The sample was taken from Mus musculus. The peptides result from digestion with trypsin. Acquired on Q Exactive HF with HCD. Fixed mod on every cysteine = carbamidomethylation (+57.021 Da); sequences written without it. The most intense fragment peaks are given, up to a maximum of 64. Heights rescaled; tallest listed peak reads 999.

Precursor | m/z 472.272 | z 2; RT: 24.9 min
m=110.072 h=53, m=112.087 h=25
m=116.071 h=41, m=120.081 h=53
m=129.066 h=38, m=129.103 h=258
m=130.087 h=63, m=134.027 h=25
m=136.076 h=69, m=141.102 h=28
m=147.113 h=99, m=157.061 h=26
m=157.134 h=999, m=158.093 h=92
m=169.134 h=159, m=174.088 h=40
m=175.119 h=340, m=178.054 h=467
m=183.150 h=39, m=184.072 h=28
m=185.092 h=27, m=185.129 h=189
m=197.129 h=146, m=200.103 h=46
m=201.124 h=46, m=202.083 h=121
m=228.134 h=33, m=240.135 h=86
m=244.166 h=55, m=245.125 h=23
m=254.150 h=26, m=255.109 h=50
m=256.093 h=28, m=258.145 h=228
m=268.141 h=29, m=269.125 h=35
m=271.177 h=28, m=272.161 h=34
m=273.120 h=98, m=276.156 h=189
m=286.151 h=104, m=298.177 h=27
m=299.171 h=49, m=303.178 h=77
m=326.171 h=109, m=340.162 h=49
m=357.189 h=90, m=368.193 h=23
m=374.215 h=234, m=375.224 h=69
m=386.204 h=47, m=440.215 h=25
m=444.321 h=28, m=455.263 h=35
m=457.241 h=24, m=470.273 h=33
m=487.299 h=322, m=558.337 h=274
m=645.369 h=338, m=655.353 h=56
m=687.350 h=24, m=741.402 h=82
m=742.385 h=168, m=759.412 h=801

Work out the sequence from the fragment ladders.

The precursor, m/z 472.272 with charge state 2+, has neutral mass 942.529 Da.

y fragments, read from the C-terminus, starting with one water and one proton (19.018):
y1 175.119: +156.101 = R
y2 303.178: +128.059 = Q
y3 374.215: +71.037 = A
y4 487.299: +113.084 = L/I
y5 558.337: +71.038 = A
y6 645.369: +87.032 = S
y7 759.412: +114.043 = N
Subtract the last y ion from the whole peptide (MH+): 184.12 = possibly A + L/I

b series, reading in from the N-terminus, initial value a proton (1.007):
b2 185.129: +184.122 = possibly A + L/I
b3 299.171: +114.042 = N
b4 386.204: +87.033 = S
b5 457.241: +71.037 = A

These singly charged ions give only part of the sequence: [184.122 Da]NSALAQR. L stands for leucine or isoleucine, which have the same mass.

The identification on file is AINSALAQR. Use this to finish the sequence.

The gap of 184.122 is AI, calculated 184.121.
Its calculated mass is 942.525 Da, and the precursor gives 942.529.

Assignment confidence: 99%
What each peak is: 175.119: y1+ +R, 303.178: y2+ +Q, 374.215: y3+ +A, 487.299: y4+ +L, 558.337: y5+ +A, 645.369: y6+ +S, 759.412: y7+ +N, 185.129: b2+ +AI, 299.171: b3+ +N, 386.204: b4+ +S, 457.241: b5+ +A, 158.093: y1-NH3+, 286.151: y2-NH3+, 357.189: y3-NH3+, 470.273: y4-NH3+, 741.402: y7-H2O+, 742.385: y7-NH3+, 368.193: b4-H2O+, 440.215: b5-NH3+, 157.134: a2+, 271.177: a3+, 174.088: NS-CO internal, 184.072: NS-H2O internal, 200.103: AQ internal, 202.083: NS internal, 228.134: IN internal, 254.150: SAL-H2O internal, 255.109: NSA-H2O internal, 272.161: SAL internal, 273.120: NSA internal, 112.087: R-NH3 immonium